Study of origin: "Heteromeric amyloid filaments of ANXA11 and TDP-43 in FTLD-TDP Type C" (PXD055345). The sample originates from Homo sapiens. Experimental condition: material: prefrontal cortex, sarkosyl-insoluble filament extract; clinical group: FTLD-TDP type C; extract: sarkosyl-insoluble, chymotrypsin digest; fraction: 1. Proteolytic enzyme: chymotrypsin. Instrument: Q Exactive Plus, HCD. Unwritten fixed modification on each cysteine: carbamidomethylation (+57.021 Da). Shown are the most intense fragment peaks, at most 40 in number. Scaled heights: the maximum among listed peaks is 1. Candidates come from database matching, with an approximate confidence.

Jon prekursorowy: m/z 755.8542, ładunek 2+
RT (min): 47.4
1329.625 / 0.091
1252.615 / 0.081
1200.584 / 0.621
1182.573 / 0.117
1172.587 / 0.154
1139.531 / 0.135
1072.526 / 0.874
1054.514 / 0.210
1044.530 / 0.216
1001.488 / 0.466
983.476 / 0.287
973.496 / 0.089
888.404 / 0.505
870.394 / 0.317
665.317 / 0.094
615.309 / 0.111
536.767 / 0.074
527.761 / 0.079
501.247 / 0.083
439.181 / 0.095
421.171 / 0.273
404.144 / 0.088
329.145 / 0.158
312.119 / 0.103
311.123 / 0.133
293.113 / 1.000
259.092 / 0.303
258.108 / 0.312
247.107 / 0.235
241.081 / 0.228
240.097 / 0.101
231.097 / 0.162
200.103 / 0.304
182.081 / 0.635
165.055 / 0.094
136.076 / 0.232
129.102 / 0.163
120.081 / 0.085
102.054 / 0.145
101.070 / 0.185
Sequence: EEISRSGELAQEY
Conf.: 0.99
PTMs: none
Chemical formula: C63H99N17O26
Calculated mass: 1509.6947 Da
Explained intensity: 92%
Source protein: Structural maintenance of chromosomes protein 1A (SMC1A, Q14683)
Taxon: Homo sapiens
Stretches of unproven order: S4-R5, S6-E8
Ions assigned: 101.070 (imm Q) | 102.054 (a1) | 136.076 (imm Y) | 182.081 (y1) | 200.103 (internal AQ) | 231.097 (a2) | 240.097 (internal QE-H2O) | 241.081 (b2-H2O) | 258.108 (internal QE) | 259.092 (b2) | 293.113 (y2-H2O) | 311.123 (y2) | 329.145 (internal AQE) | 421.171 (y3-H2O) | 439.181 (y3) | 501.247 (b9²⁺) | 527.761 (b10-H2O²⁺) | 536.767 (b10²⁺) | 615.309 (b5) | 665.317 (b12²⁺) | 870.394 (b8-H2O) | 888.404 (b8) | 973.496 (a9) | 983.476 (b9-H2O) | 1001.488 (b9) | 1044.530 (a10) | 1054.514 (b10-H2O) | 1072.526 (b10) | 1139.531 (y10) | 1172.587 (a11) | 1182.573 (b11-H2O) | 1200.584 (b11) | 1252.615 (y11) | 1329.625 (b12)